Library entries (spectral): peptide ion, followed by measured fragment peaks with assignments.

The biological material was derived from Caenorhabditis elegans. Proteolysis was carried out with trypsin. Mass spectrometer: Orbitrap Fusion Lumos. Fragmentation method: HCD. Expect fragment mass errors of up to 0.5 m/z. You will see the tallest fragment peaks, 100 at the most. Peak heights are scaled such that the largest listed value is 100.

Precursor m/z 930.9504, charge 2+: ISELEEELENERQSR
201.0 4 b(2)
262.1 5 y(2)
312.1 14 b(3)-18
330.0 6 b(3)
356.2 3
372.3 8 y(3)-18
386.9 6
390.2 12 y(3)
395.5 5
443.2 9 b(4)
459.2 8
482.8 4
516.3 15 y(8)^2+
529.4 4 y(4)-17
536.0 5
544.2 5 a(5)
546.4 17 y(4)
569.5 4
572.2 7 b(5)
581.0 16 y(9)^2+
588.3 3
645.3 22 y(10)^2+
657.1 5
675.5 6 y(5)
691.5 4
700.0 4
701.4 6 b(6)
709.9 6
712.4 3
717.4 4
722.4 3
729.3 5
744.5 4
756.7 3
757.4 4
760.9 3
766.4 34 y(12)^2+
767.3 5
771.3 5 y(6)-18
772.4 15 y(6)-17
774.2 4
789.4 15 y(6)
794.5 5
799.8 3
812.4 6 b(7)-18
819.1 6
822.0 6
824.0 3
830.5 15 b(7)
831.6 6 b(7) iso1
833.9 6
841.2 4
849.7 4
853.1 4
855.2 8
858.0 4
874.3 9 y(14)^2+
877.5 4
883.5 5
885.2 5
888.2 9
897.8 3
901.4 12 y(7)-17
907.1 3
910.0 13
910.8 3
913.4 12
914.7 5
915.8 6
921.5 7
922.2 100 parent-18^2+
923.6 5
925.1 8
928.4 3
934.4 4
939.4 3
943.2 6
971.4 3
973.7 3
1012.3 3
1013.1 5
1031.6 5 y(8)
1038.9 4
1051.2 7
1061.7 3
1081.8 5
1083.6 3
1088.8 5
1090.1 5
1102.3 4
1115.1 3
1143.6 9 y(9)-17
1170.9 5
1178.4 4
1188.6 3
1259.0 3
1272.6 15 y(10)-17
1299.5 4
1315.6 6 b(11)
1371.9 3
Conf.: 99%

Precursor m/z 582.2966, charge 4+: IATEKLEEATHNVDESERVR
213.2 5
215.4 6
217.1 5
240.1 6
323.8 6
388.3 13 y(6)^2+
414.4 11 y(10)^3+
424.3 6
447.8 6
454.6 5
471.9 13 y(12)^3+
479.3 6
494.1 14
495.3 7
506.5 7
510.4 15
514.8 5
516.4 7
526.2 7
529.9 6
532.2 19
533.6 6
536.5 38
538.6 14
540.1 20
543.5 6
545.9 5
547.5 7
549.7 9
550.3 6
551.6 7
552.6 20
554.4 52
555.5 5
557.0 5
557.8 8 y(14)^3+
558.6 5
560.6 5
564.3 6
565.2 5
569.0 17
573.9 22
575.6 6
576.5 18
577.3 8
578.2 71 parent-18^4+
579.3 14
580.1 6
590.4 7
595.4 13 y(15)^3+
607.5 6
610.3 8
620.6 7
621.3 8
623.5 5
624.3 7
629.2 5
635.3 8
638.4 36 b(6)-18 or y(16)^3+
639.6 5
643.9 19
650.7 5
651.5 6
653.3 9
661.4 7
662.2 6
669.0 5
670.3 5
671.4 12 y(11)^2+
672.0 5
675.2 9
676.0 6
681.5 21
685.0 5
687.6 8
690.5 14
697.0 6
698.8 5
699.6 6
700.3 7
703.5 9
707.0 13 y(12)^2+
708.8 38
715.1 53 y(18)^3+
718.0 6
719.8 30
727.2 6
732.5 20
733.4 20
738.8 100 y(19)^3+
749.7 5
756.6 6
765.2 27
771.5 11 y(13)^2+
772.8 7
776.5 5
835.9 8
836.5 11
853.1 5
892.8 26 y(15)^2+
Conf.: 99%

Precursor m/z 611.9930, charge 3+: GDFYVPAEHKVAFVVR
201.1 1
235.2 4
249.1 1
263.1 2
266.2 2
267.2 1
274.2 2
283.2 8
284.2 1
298.2 2
311.2 6
312.2 2
320.2 8 b(3)
321.2 2
355.2 2
356.2 3
357.1 5
374.3 1
407.3 1
418.4 3
435.3 3
436.2 1
437.3 3
438.2 2
444.2 2
455.3 3
456.4 1
465.2 1
478.6 8 y(8)^2+
483.3 3 b(4)
509.3 1
520.5 2 y(4)
525.3 1
533.0 2
533.9 1
534.6 1
537.5 8
542.0 3
543.2 4
546.3 2
547.4 1
551.8 2
554.5 2
556.0 5
560.1 4
563.0 7
564.4 2
567.1 3
567.8 1
568.8 1
571.6 2
578.3 2
578.9 3
579.6 2
582.4 1
583.3 1
586.1 1
591.5 4 y(5)
592.5 2
596.6 2
598.2 1
599.4 2
601.1 2
603.6 4
606.0 2
606.9 2
608.1 18
609.2 1
617.9 3
618.6 2
627.3 100 y(11)^2+
641.5 7
644.2 2
647.0 4
659.9 2
662.5 2
669.3 1
676.9 34 y(12)^2+
678.4 1
684.0 11
690.5 9 y(6)
691.6 3 y(6) iso1
712.0 1
716.3 4
722.1 6
733.4 1
736.5 1
749.8 2
758.4 13 y(13)^2+
765.6 2
789.4 1
818.4 6
819.6 3
831.5 2
832.2 3
955.6 3 y(8)
956.5 2 y(8) iso1
1156.6 1
1252.7 3 y(11)
1253.7 3
Conf.: 99%

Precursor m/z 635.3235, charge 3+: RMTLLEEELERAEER
201.1 3
215.2 2
226.1 3
237.2 2
243.2 4
269.0 2
282.1 6
286.2 5
300.1 31
302.0 4
304.2 45 y(2)
305.2 9
328.1 2
331.0 15 y(5)^2+
357.5 2
371.2 25 b(3)-18
372.2 2
373.1 5
378.7 3
399.2 36
400.0 3
442.3 12
452.0 25 y(7)^2+
470.3 30
488.2 2
502.3 9 b(4)
504.3 6 y(4)
516.5 22 y(8)^2+
526.4 2
543.6 3
558.1 3
571.9 4
581.1 19 y(9)^2+
604.2 3
608.6 3
609.7 3
615.4 11 b(5)
616.2 13
617.5 3
620.9 11
621.8 6
623.7 3
629.9 92
643.6 6
671.4 2
673.3 4
686.7 3
687.8 2
698.9 2
700.9 5
701.7 7
702.5 2
707.7 2
715.1 5
716.1 4
723.2 3
725.3 9
727.5 2
728.3 3
729.4 2
730.6 3
737.1 2
740.8 2
744.4 11 b(6)
745.5 6 b(6) iso1
746.4 2
747.6 4
750.0 2
758.6 5
762.2 3
772.5 9
773.4 3
782.1 5
787.2 16
792.8 4
795.4 3
801.3 100 b(13)^2+
802.7 3
809.1 13 y(13)^2+
809.9 3
843.7 3
845.9 3
851.3 6
852.1 7
857.8 3
865.4 20 b(14)^2+ or y(14)-18^2+
866.1 29
873.3 12 b(7)
874.4 24 y(14)^2+
875.2 22
885.3 3
923.3 15
985.1 2
1002.4 12 b(8)
1003.4 7 b(8) iso1
1014.4 2
1115.6 4 b(9)
1143.6 3
1244.6 4 b(10)
1245.7 5
Conf.: 99%